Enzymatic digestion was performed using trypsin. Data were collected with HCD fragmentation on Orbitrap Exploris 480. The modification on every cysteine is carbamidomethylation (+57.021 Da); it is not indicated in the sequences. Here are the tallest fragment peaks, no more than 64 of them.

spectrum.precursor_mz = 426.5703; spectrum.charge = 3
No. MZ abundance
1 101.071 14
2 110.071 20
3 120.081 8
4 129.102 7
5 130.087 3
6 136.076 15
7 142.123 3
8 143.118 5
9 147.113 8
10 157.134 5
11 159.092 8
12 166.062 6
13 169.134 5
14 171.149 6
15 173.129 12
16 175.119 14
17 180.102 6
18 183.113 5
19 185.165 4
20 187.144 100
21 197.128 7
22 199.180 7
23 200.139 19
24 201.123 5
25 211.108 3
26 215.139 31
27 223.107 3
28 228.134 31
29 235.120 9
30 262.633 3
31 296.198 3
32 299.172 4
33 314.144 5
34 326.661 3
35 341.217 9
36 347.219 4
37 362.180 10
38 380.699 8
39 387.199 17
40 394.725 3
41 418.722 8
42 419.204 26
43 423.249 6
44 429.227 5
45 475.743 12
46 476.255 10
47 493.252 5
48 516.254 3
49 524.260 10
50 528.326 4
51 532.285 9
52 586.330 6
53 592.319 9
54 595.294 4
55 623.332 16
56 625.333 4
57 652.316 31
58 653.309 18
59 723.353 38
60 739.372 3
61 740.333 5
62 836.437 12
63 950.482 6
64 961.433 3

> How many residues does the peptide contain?
It contains 12 residues.

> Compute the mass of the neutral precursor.
Neutral mass = 3 × (m/z − 1.00728) = 1276.689 Da.

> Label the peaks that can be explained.
Imm-H (110.071) | y1 (175.119) | a2 (187.144) | b2-H2O (197.128) | int IN-CO (200.139) | b2 (215.139) | int IN (228.134) | int HP (235.120) | y4^2 (262.633) | int NLA (299.172) | y6^2 (326.661) | int LIN (341.217) | y7^2 (362.180) | y3 (387.199) | y8^2 (418.722) | y9^2 (475.743) | y4 (524.260) | y10^2 (532.285) | y5 (595.294) | y6 (652.316) | y7 (723.353) | y8 (836.437) | y9 (950.482)

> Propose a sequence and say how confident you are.
TLINLAGAHPDR
Reliability: 99%
Runners-up: nothing close

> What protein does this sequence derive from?
histidine kinase (RL0769, Q1ML90, Rhizobium johnstonii), residues 175 to 186 (shared; other genes: 17).